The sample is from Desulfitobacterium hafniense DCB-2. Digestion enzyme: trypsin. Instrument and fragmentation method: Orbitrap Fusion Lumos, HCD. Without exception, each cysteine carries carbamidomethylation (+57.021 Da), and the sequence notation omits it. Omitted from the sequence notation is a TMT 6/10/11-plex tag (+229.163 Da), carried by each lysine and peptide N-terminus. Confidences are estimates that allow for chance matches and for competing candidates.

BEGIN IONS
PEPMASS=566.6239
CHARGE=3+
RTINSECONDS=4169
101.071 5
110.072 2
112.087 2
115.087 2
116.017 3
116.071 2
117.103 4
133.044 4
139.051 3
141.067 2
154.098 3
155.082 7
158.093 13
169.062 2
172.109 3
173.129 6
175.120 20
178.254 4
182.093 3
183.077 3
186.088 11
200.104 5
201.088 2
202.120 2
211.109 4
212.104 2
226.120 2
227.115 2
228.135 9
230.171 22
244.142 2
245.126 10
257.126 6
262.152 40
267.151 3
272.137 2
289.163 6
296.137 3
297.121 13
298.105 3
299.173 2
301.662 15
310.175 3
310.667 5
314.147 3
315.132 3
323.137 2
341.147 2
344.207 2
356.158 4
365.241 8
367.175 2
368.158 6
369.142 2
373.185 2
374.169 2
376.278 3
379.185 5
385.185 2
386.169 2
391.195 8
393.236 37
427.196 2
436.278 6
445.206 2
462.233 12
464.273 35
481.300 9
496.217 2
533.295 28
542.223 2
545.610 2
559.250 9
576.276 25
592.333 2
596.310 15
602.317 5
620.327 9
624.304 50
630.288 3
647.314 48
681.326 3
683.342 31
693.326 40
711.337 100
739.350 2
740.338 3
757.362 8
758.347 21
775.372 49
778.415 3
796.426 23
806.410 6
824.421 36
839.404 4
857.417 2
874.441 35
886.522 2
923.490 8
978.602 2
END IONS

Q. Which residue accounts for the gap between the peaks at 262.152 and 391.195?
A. A gap of 129.043 fits glutamate (E), residue mass 129.043.

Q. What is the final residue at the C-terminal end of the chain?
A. That is arginine (R).

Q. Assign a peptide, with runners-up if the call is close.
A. YACSIVQANAESR
Reliability: 99%

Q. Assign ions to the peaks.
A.
  711.34 b4
  624.30 b3
  775.37 y7
  647.31 y6
  693.33 b4-H2O
  262.15 y2
  393.24 b1
  824.42 b5
  874.44 y8
  464.27 b2
  683.34 a4
  576.28 y5
  796.43 a5
  230.17 cleaved tag
  758.35 y7-NH3
  175.12 y1
  596.31 a3
  297.12 int NAE-H2O
  158.09 y1-NH3
  462.23 y4
  186.09 int AN
  245.13 y2-NH3
  228.14 int VQ
  559.25 y5-NH3
  365.24 a1
  757.36 y7-H2O
  923.49 b6
  391.20 y3
  436.28 a2
  806.41 b5-H2O
  257.13 int ANA
  379.19 y7-H2O++
  200.10 int QA
  101.07 Imm-Q
  133.04 Imm-C(cam)
  183.08 int AE-H2O
  315.13 int NAE
  630.29 y6-NH3
  314.15 int QAN
  172.11 int QA-CO
  374.17 y3-NH3
  857.42 y8-NH3
  445.21 y4-NH3
  299.17 int VQA
  386.17 int ANAE
  201.09 int AE
  385.19 int QANA
  112.09 Imm-R-NH3
  373.19 y3-H2O
  244.14 y2-H2O

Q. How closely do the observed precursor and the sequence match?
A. theoretical_mz=566.6208; error=+5.5 ppm.

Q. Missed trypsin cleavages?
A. None were missed.

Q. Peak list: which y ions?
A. y1, y2, y3, y4, y5, y6, y7 and y8.

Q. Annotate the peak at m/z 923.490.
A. The signal at m/z 923.490 corresponds to b6, namely the first 6 residues (YACSIV), charge 1+.